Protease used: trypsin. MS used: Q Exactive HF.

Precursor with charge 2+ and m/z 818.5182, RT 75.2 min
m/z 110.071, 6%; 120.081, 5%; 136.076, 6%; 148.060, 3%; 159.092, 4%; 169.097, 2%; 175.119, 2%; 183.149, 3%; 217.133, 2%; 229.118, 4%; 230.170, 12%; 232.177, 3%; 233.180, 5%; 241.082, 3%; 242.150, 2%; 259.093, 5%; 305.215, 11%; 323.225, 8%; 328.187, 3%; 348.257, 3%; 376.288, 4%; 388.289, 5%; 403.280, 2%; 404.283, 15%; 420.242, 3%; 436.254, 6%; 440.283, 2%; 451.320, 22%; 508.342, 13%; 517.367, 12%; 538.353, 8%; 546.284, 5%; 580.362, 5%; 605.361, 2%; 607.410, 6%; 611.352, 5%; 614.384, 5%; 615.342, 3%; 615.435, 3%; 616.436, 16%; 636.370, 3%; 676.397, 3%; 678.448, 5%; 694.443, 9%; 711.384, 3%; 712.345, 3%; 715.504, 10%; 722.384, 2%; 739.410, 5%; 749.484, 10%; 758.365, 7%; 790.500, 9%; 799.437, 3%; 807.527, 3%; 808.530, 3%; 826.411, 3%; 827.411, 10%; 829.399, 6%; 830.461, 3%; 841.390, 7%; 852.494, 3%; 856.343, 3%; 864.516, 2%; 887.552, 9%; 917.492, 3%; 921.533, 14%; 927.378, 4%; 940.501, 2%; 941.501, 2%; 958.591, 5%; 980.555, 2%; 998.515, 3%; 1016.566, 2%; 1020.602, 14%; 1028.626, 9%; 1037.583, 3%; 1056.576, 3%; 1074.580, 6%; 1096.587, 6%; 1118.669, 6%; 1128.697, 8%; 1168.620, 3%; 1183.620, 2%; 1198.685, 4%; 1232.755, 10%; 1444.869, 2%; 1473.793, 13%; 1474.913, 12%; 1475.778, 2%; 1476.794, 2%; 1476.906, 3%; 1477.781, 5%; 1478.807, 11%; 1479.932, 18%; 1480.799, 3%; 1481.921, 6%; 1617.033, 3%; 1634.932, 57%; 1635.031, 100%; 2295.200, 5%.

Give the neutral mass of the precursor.
Multiplying (m/z − 1.00728) by 2 gives a neutral mass of 1635.022 Da.

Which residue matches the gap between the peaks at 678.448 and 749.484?
The spacing of 71.036 matches alanine (A), whose residue mass is 71.037.

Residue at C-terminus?
Lysine (K)

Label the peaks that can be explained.
* 451.320 = y1
* 616.436 = b3
* 404.283 = b1
* 921.533 = y7
* 1020.602 = y8
* 508.342 = y2
* 517.367 = b2
* 305.215 = tag ion
* 715.504 = b4
* 1232.755 = y10
* 749.484 = y5
* 887.552 = b6
* 1128.697 = b9
* 607.410 = y3
* 678.448 = y4
* 958.591 = b7
* 376.288 = a1
* 864.516 = y6
* 242.150 = internal AAV

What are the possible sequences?
1. [+304.2071]-VLVVGDAAVGK[+304.2071] (confidence 99%)